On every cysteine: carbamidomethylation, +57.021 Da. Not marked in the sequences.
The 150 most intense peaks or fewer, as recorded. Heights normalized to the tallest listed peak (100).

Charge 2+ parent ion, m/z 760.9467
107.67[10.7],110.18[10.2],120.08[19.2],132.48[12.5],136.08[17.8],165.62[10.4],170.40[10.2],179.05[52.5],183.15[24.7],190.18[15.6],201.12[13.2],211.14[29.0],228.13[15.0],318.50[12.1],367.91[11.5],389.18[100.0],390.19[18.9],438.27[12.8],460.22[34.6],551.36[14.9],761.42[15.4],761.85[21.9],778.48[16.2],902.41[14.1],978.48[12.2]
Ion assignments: 179.05 -> y1, 389.18 -> y3, 460.22 -> y4, 228.13 -> b2, 438.27 -> b4, 551.36 -> b5, 778.48 -> b7, 183.15 -> internal LP-CO, 211.14 -> internal LP, 390.19 -> y3 isotope
Putative peptide: LNLPINIIGLAPLC
Est. probability: 0.99
Modified residues: only the fixed ones; Molecular formula: C70H121N17O18S; Calculated monoisotopic mass: 1519.8796 Da; Share of listed intensity explained: 61%; Backbone bonds with an ion: 7 of 13; Observed mass: 1519.879 Da; Cleavage: one end was not made by the enzyme

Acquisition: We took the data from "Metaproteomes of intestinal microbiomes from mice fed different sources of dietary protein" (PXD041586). Recorded for this sample: strain: C57BL/6J; material: feces; treatment: 20% casein protein diet. Digestion was done with trypsin. Spectra were recorded on Q Exactive HF using HCD fragmentation.